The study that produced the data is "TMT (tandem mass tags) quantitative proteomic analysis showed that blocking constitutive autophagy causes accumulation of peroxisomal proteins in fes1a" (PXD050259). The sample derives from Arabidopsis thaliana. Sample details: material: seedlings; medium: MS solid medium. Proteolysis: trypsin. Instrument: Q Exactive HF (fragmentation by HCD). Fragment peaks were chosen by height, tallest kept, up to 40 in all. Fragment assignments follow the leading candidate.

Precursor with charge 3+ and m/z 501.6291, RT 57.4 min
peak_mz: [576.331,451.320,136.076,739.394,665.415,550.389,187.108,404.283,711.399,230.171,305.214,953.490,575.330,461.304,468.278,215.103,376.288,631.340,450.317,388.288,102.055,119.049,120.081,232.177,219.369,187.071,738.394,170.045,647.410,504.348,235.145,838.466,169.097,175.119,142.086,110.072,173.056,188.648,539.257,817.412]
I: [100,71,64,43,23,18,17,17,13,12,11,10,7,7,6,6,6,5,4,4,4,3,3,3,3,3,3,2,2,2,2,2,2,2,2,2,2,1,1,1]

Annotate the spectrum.
imm Y (136.076); GD internal (173.056); VD-CO internal (187.108); VD internal (215.103); whole tag (305.214); a1 (376.288); b1 (404.283); y1 (451.320); b2 (461.304); y2 (550.389); b3 (576.331); y3-H2O (647.410); y3 (665.415); a4 (711.399); b4 (739.394); b5 (838.466); b6 (953.490)

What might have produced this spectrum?
- [TMTpro]-VGDYVDVK[TMTpro]	firm, 99%

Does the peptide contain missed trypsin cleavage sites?
There are none.

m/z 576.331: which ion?
The ion observed at m/z 576.331 is b3. It represents the first 3 residues (VGD), charge 1+.

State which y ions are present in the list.
y1, y2 and y3.